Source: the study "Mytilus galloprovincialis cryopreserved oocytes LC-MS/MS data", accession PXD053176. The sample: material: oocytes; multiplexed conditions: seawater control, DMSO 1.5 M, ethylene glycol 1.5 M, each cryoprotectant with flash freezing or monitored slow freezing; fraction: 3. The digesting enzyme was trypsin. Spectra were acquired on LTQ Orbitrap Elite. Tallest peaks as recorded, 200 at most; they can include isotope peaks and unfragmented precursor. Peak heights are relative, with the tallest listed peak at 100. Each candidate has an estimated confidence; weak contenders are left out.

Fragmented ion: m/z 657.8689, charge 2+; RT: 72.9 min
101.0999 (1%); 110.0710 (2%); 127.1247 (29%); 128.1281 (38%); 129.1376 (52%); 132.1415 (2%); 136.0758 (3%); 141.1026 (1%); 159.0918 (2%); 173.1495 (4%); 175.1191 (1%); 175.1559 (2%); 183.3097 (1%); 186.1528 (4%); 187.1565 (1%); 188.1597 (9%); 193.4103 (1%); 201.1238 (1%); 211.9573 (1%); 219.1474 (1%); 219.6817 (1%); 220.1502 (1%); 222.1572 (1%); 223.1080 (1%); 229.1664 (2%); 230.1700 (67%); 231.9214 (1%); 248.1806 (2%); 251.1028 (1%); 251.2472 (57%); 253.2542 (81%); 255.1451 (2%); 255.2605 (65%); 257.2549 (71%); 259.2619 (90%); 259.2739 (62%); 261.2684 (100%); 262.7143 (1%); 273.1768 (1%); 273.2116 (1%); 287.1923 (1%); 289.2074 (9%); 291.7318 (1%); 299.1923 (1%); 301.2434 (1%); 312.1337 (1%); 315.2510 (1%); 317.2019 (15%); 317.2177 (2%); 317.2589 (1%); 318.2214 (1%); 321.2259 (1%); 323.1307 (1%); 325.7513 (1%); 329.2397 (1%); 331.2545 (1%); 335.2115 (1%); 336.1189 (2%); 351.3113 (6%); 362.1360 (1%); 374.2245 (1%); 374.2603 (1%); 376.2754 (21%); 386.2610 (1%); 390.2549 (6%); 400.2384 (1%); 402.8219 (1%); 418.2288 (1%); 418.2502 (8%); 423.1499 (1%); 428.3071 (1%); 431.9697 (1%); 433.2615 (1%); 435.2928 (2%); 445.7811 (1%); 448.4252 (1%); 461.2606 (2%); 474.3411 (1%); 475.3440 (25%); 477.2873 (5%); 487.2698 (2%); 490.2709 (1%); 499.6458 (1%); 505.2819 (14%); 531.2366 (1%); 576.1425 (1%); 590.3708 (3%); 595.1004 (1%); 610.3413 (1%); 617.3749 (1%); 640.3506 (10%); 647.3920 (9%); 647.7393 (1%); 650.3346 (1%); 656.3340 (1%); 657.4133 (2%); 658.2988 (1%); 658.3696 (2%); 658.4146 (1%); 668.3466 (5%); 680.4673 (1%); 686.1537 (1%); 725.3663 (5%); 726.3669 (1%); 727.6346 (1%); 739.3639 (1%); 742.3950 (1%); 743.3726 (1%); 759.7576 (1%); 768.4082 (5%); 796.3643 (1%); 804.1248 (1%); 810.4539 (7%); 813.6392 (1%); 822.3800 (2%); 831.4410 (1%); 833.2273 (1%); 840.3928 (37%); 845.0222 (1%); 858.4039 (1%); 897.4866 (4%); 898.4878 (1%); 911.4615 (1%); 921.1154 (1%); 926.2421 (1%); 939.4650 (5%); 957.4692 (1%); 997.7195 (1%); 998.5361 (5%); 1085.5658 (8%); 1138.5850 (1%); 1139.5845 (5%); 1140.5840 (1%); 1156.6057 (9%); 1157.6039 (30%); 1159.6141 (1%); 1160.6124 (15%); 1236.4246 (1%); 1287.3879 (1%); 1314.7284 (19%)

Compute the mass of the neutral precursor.
In daltons, 1313.723, from (m/z − 1.00728) × 2.

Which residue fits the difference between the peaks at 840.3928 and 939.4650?
The interval measures 99.0722 and matches valine (V), residue mass 99.0684.

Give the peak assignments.
- 376.28: y1 +K(+229.16)
- 475.34: y2 +V
- 590.37: y3 +D
- 647.39: y4 +G
- 810.45: y5 +Y
- 897.49: y6 +S
- 998.54: y7 +T
- 317.20: b1 +(+229.16)-S
- 418.25: b2 +T
- 505.28: b3 +S
- 668.35: b4 +Y
- 725.37: b5 +G
- 840.39: b6 +D
- 939.47: b7 +V
- 400.24: b2-H2O
- 487.27: b3-H2O
- 650.33: b4-H2O
- 822.38: b6-H2O
- 289.21: a1
- 390.25: a2
- 477.29: a3
- 640.35: a4
- 911.46: a7
- 1314.73: precursor
- 136.08: immonium Y
- 230.17: whole tag
- 127.12: tag reporter
- 128.13: tag reporter
- 129.14: tag reporter
- 726.37: b5+i
- 898.49: y6+i

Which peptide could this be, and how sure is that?
  (+229.16)-STSYGDVK(+229.16), confident, 99%

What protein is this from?
Polypeptide N-acetylgalactosaminyltransferase (MGAL_10B040723, A0A8B6DIB2), residues 416 to 423.

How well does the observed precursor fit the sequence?
0.0 ppm, based on a calculated m/z of 657.8689.

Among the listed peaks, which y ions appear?
y1, y2, y3, y4, y5, y6 and y7.